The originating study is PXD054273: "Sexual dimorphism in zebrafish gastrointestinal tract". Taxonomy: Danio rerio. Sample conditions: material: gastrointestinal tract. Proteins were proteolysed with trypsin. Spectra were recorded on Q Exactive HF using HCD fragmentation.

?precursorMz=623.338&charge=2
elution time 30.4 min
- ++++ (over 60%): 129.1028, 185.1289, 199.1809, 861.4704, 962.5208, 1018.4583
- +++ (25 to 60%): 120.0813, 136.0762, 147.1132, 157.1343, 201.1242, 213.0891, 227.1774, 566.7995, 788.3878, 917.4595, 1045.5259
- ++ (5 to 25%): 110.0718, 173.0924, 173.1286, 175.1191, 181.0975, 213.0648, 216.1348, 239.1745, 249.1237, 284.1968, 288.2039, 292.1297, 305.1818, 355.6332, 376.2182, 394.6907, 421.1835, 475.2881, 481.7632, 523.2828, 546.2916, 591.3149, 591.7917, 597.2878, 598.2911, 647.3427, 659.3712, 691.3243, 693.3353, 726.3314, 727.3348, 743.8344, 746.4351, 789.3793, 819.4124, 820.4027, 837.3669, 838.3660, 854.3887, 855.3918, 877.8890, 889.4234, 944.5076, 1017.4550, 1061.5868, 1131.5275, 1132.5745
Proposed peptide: ISKEELEELR, probability 0.90
Monoisotopic mass: 1244.6612 Da; Intensity explained: 13%; Bond coverage: 7 of 9; Protein's organism: Danio rerio; Neutral mass: 1244.661 Da; Order taken from the database: none
Marked peaks: a2 173.13; y1 175.12; b2 201.12; y2 288.20; y8(2+) 523.28; y4 546.29; y9(2+) 566.80; y5 659.37; y7 917.46; y9 1132.57
Probable co-eluting peptide: LIYQEYETGK/2 at m/z 622.31, with y1 147.11; b2 227.18; y3 305.18; y5 597.29; b5 647.34; y6 726.33; y7 854.39; y8 1017.46